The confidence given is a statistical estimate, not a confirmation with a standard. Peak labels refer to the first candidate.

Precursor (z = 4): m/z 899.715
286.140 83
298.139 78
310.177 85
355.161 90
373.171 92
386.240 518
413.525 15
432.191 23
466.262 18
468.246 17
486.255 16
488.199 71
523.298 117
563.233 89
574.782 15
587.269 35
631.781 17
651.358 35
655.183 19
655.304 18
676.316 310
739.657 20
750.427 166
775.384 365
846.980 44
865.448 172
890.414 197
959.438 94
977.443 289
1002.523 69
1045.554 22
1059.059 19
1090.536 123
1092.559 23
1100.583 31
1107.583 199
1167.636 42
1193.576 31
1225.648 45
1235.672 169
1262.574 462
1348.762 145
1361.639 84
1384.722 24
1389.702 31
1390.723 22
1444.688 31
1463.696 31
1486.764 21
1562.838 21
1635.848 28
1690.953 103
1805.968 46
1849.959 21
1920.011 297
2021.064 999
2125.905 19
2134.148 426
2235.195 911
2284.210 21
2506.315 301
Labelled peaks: 286.140 is internal LGD; 373.171 is internal DSLG; 386.240 is y4; 432.191 is b4; 486.255 is internal KEID; 523.298 is y5; 563.233 is b5; 651.358 is y6; 676.316 is b6; 750.427 is y7; 775.384 is b7; 865.448 is y8; 890.414 is b8; 959.438 is b9-18; 977.443 is b9; 1002.523 is y19-17^2; 1059.059 is y20-17^2; 1090.536 is b10; 1107.583 is y10; 1167.636 is y22^2; 1235.672 is y11; 1262.574 is b12; 1348.762 is y12; 1361.639 is b13; 1444.688 is b14-18; 1690.953 is y16; 1805.968 is y17; 1920.011 is y18; 2021.064 is y19; 2134.148 is y20; 2235.195 is y21; 2506.315 is y24
Rank 1: GMDKMLVDSLGDVTITNDGATILKEIDVQHPAAK (confidence 99%)
Formula: C154H259N41O53S2
Calculated mass: 3594.8273 Da
Share of listed intensity explained: 88%
Bond coverage: 22 of 33
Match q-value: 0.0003

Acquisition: The sample under study is from Nitrososphaera viennensis EN76. Recorded for this sample: strain: EN76; material: cells; treatment: copper limitation (TETA chelator); time: 13 days; extract: TRIzol protein extract. The proteins were cleaved with trypsin. Instrument | Q Exactive Plus. Fragment m/z values are singly charged equivalents where a charge could be assigned, and as recorded otherwise.